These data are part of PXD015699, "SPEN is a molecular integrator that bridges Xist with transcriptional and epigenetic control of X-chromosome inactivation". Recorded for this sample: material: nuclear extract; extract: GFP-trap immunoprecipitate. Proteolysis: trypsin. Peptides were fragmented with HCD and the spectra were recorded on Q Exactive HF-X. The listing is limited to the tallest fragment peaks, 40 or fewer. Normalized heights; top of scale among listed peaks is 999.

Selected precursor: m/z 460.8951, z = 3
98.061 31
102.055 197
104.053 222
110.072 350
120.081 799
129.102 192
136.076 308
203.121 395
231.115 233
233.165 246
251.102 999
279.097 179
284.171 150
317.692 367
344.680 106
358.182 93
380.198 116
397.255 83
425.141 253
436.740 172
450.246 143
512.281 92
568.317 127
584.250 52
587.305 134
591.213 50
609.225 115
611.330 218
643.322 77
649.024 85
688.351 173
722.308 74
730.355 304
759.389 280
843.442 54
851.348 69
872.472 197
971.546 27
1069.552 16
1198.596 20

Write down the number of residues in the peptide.
Its length is 11 residues.

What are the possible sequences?
1. DYMVLATHFQR, near certain, 99%

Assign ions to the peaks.
  104.05 imm(M)
  110.07 imm(H)
  120.08 imm(F)
  136.08 imm(Y)
  203.12 MV-CO internal
  231.12 MV internal
  251.10 a2
  279.10 b2
  344.68 y5^2
  380.20 y6^2
  436.74 y7^2
  450.25 y3
  587.31 y4
  688.35 y5
  759.39 y6
  872.47 y7
  971.55 y8

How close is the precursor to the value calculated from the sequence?
The deviation from the calculated m/z of 460.8958 is -1.5 ppm.

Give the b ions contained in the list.
b2.

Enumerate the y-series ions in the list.
y3, y4, y5, y6, y7 and y8.